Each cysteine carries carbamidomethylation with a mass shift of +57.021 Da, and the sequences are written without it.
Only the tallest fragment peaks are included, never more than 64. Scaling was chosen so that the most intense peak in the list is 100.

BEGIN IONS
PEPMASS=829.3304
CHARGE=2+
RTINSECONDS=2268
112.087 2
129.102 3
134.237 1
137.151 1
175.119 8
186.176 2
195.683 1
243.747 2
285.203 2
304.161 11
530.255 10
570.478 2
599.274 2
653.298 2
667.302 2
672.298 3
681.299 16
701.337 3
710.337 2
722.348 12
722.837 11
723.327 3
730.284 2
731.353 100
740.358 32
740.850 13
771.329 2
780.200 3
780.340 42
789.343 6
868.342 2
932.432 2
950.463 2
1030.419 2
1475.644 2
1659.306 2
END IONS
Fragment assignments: precursor-H3PO4 2+ at 780.34; y2 at 304.16; y4 at 530.26; y1 at 175.12; b8-H3PO4 at 1030.42; y5-H3PO4 at 599.27; R-NH3 immonium at 112.09; b2 at 285.20
Hits:
1) KRS(ph)WGHES(ph)PEER (highly likely, 90%)
Mods: phosphorylation on S3 and phosphorylation on S8 | Formula: C63H98N22O27P2 | Precursor mass error: +0.9 ppm | Explained intensity: 25% | Bond coverage: 4 of 11 | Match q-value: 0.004 | Protein match: G patch domain-containing protein 8 (GPATCH8, Q9UKJ3) | Protein's organism: Homo sapiens | Measured neutral mass: 1656.646 Da | Residues whose order the peaks leave open: K1-R2, S3-S8, P9-E10

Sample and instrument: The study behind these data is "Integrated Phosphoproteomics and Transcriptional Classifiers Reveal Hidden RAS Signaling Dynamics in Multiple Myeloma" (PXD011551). The sample was sourced from Homo sapiens. Sample conditions: health: multiple myeloma; strain: AMO-1; extract: phosphopeptide enrichment (Fe3+-IMAC). Protease: trypsin. Fragment spectra were generated by HCD and measured on Q Exactive Plus.